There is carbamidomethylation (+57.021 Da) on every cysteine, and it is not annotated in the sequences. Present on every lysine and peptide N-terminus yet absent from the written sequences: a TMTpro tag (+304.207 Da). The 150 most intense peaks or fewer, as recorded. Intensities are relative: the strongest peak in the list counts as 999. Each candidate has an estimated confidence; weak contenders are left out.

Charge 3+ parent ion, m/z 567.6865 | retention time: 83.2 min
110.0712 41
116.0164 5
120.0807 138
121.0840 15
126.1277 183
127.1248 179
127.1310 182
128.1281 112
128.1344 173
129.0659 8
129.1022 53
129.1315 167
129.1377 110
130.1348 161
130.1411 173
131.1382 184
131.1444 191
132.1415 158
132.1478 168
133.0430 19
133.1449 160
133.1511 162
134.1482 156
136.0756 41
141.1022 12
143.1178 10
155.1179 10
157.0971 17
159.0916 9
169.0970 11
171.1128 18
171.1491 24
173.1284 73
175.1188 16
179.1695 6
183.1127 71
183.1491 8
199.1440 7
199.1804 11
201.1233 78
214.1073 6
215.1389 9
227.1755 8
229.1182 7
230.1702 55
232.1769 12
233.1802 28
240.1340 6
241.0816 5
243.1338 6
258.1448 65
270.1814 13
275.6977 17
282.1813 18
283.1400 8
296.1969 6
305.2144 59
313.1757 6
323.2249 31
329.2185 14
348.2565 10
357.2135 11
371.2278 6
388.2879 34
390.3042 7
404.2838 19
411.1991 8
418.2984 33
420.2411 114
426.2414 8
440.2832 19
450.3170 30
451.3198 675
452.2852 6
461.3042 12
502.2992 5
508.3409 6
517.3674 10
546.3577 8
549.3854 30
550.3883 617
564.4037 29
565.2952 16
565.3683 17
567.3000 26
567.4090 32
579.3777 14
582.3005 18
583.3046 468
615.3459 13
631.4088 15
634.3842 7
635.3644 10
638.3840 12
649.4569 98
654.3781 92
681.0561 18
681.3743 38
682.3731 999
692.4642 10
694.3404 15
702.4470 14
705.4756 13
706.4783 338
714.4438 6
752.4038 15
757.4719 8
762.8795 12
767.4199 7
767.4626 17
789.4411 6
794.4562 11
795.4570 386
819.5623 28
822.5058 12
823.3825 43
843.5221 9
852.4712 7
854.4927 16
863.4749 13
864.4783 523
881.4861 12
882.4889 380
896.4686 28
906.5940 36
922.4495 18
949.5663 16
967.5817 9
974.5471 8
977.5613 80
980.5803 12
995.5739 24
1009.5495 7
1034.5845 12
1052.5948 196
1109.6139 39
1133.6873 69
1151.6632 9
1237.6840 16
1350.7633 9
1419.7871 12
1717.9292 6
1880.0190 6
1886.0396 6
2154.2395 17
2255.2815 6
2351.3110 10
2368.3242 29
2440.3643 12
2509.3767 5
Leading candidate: DYVISLGVVK
Reliability: confident, 99%
Alternatives: -
Modified residues: only the fixed ones | Formula: C67[13C]14H135N13[15N]4O21 | Precursor error: +0.4 ppm | Backbone bonds with an ion: 9 of 9 | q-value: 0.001 | Neutral mass: 1700.038 Da | Order not shown by the fragments: none
Assigned peaks: 451.3198 [y1], 550.3883 [y2], 275.6977 [y2 2+], 649.4569 [y3], 706.4783 [y4], 819.5623 [y5], 906.5940 [y6], 420.2411 [b1], 583.3046 [b2], 682.3731 [b3], 795.4570 [b4], 882.4889 [b5], 995.5739 [b6], 1052.5948 [b7], 1151.6632 [b8], 565.2952 [b2-H2O], 864.4783 [b5-H2O], 977.5613 [b6-H2O], 1034.5845 [b7-H2O], 654.3781 [a3], 767.4626 [a4], 854.4927 [a5], 967.5817 [a6], 129.1022 [GV-CO internal], 143.1178 [LG-CO internal], 157.0971 [GV internal], 171.1128 [LG internal], 171.1491 [VV-CO internal], 173.1284 [IS-CO internal], 183.1127 [IS-H2O internal], 199.1440 [VV internal], 201.1233 [IS internal], 240.1340 [SLG-H2O internal], 258.1448 [SLG internal], 270.1814 [LGV internal], 357.2135 [SLGV internal], 371.2278 [ISLG internal], 136.0756 [Imm-Y], 305.2144 [tag ion], 126.1277 [tag reporter], 127.1248 [tag reporter], 127.1310 [tag reporter], 128.1281 [tag reporter], 128.1344 [tag reporter], 129.1315 [tag reporter], 129.1377 [tag reporter], 130.1348 [tag reporter], 130.1411 [tag reporter], 131.1382 [tag reporter], 131.1444 [tag reporter], 132.1415 [tag reporter], 132.1478 [tag reporter], 133.1449 [tag reporter], 133.1511 [tag reporter], 134.1482 [tag reporter]

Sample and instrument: The sample derives from Rattus norvegicus. The sample: material: hippocampus; time: young adult (8 weeks old at start); tmt mix: ethanol gavage and water gavage rats; fraction: 13. Proteolytic enzyme: trypsin. The instrument used was Q Exactive HF.